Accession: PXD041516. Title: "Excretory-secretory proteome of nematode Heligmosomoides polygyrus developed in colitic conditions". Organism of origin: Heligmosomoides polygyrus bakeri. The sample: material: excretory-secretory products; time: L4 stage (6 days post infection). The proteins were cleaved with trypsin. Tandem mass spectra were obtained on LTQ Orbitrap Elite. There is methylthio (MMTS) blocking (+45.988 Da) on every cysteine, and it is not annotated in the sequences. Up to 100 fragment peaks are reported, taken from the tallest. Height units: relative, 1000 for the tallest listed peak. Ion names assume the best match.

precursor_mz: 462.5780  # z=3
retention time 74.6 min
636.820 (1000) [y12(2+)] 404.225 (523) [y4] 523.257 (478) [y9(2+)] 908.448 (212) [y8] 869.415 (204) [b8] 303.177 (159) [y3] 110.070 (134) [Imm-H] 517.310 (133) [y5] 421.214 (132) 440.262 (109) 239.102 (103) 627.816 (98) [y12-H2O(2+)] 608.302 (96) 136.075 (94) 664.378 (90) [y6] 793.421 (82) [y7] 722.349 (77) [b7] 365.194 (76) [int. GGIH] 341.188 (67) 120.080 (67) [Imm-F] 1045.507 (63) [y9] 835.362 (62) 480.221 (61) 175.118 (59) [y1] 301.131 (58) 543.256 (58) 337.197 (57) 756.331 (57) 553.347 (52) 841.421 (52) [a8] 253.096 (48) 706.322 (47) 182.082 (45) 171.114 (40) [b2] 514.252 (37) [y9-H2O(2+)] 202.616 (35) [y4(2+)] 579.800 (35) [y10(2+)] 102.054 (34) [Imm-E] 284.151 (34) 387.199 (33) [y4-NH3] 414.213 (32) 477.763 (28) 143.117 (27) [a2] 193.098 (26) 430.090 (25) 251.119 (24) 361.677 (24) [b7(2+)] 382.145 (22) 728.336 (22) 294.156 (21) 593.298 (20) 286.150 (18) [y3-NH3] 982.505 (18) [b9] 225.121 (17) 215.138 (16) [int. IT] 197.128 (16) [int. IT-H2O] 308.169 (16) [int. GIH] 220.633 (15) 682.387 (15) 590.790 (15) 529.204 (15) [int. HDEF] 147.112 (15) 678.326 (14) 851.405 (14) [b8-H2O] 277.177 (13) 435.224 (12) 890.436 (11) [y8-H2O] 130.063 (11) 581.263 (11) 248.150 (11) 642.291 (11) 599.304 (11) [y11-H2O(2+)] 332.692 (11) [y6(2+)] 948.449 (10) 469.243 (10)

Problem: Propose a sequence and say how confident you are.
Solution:
1) IGGIHDEFITGAR	99%

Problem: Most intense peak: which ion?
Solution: The signal at m/z 636.820 corresponds to y12(2+), namely the last 12 residues (GGIHDEFITGAR), charge 2+.

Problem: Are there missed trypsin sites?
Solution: None present.

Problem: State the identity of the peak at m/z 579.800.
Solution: Ion y10(2+) is the peak at m/z 579.800: the last 10 residues (IHDEFITGAR), charge 2+.

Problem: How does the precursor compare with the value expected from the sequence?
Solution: The m/z calculates to 462.5772, so the error is +1.6 ppm.